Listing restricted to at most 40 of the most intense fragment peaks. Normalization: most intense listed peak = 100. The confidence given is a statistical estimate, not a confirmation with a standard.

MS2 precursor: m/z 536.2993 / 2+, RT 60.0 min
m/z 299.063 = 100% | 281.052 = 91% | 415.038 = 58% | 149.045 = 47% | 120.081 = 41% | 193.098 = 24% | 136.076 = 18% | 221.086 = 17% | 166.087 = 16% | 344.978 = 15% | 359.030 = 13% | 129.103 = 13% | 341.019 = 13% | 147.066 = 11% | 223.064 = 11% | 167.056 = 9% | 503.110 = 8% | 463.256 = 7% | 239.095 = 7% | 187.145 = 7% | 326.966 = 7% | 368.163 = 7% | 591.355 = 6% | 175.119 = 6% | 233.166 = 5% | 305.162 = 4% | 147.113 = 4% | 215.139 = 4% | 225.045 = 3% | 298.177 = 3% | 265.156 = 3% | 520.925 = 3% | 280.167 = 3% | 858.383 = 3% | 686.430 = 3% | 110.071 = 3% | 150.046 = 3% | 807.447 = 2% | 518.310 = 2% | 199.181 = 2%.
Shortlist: {"GYFIKPTVF": "medium"}
Precursor neutral mass: 1070.584 Da
Assigned peaks: immonium F 120.081, a2+ 193.098, immonium Y 136.076, y1+ 166.087, y4+ 463.256, b3+ 368.163, y5+ 591.355, internal-PTV 298.177, y2+ 265.156, internal-PTV-H2O 280.167, y6-H2O+ 686.430, b7+ 807.447

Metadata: The sample material stems from Saccharomyces cerevisiae. The study screens AMPylated (and phosphorylated) proteins in yeast mitochondria from wild-type cells and cells lacking the SelO-family AMPylase Fmp40. Percoll-purified mitochondria from both strains were analysed label-free, alongside Trx3-myc pull-downs from both backgrounds. A role for Atp16 serine 29 modification in ATP synthase coupling was then tested with point mutants. Percoll-gradient purified mitochondria from YPGlyA-grown cells, guanidine lysis, acetone precipitation, tryptic digestion; Evosep One with Orbitrap Exploris 480, DDA positive mode; searches include phosphoadenosine (HKSTY) and phosphorylation variable modifications. The sample: material: mitochondria; genotype: wild type; method: Orbitrap Exploris 480, DDA positive mode. The protease here was trypsin. The peptide ions were fragmented by HCD.